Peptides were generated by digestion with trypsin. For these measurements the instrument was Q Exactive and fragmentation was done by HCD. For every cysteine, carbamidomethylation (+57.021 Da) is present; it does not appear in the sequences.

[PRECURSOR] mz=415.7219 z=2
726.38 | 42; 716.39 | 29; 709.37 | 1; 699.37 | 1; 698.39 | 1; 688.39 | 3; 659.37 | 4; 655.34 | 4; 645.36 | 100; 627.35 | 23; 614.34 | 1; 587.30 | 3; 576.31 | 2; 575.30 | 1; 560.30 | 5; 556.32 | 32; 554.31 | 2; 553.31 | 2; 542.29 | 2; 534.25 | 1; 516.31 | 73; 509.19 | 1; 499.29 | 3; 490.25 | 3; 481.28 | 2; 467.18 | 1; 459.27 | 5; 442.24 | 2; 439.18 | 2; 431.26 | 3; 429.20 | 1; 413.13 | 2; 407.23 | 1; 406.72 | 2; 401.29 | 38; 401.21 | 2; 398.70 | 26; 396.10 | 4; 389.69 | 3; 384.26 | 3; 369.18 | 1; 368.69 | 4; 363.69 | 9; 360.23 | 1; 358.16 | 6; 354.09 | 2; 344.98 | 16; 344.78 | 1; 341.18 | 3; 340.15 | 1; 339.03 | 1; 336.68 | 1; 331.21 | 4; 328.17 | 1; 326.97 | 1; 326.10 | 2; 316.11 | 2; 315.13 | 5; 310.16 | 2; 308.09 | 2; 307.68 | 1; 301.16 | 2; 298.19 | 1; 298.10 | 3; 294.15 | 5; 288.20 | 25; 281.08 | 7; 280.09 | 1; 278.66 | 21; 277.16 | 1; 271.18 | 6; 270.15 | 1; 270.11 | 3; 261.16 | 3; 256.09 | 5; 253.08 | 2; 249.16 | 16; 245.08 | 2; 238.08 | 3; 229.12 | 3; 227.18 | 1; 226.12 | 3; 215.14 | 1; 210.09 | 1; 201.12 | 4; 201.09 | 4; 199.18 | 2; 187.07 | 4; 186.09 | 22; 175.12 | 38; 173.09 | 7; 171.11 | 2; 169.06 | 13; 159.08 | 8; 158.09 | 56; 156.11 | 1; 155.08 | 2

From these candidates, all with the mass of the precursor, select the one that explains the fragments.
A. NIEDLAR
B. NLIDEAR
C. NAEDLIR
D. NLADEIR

Answer: C

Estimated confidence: high
Ions assigned: a2 = 158.09 | b2-NH3 = 169.06 | int(AE-CO) = 173.09 | y1 = 175.12 | b2 = 186.09 | int(LI-CO) = 199.18 | int(AE) = 201.09 | int(DL-CO) = 201.12 | int(LI) = 227.18 | int(DL) = 229.12 | int(ED) = 245.08 | y2-NH3 = 271.18 | y2 = 288.20 | b3-NH3 = 298.10 | b3 = 315.13 | int(AED) = 316.11 | int(EDL-H2O) = 340.15 | int(EDL) = 358.16 | y3-NH3 = 384.26 | y3 = 401.29 | parent-H2O++ = 406.72 | b4-NH3 = 413.13 | int(AEDL) = 429.20 | y4-NH3 = 499.29 | y4 = 516.31 | y5-H2O = 627.35 | y5 = 645.36 | y6-NH3 = 699.37 | y6 = 716.39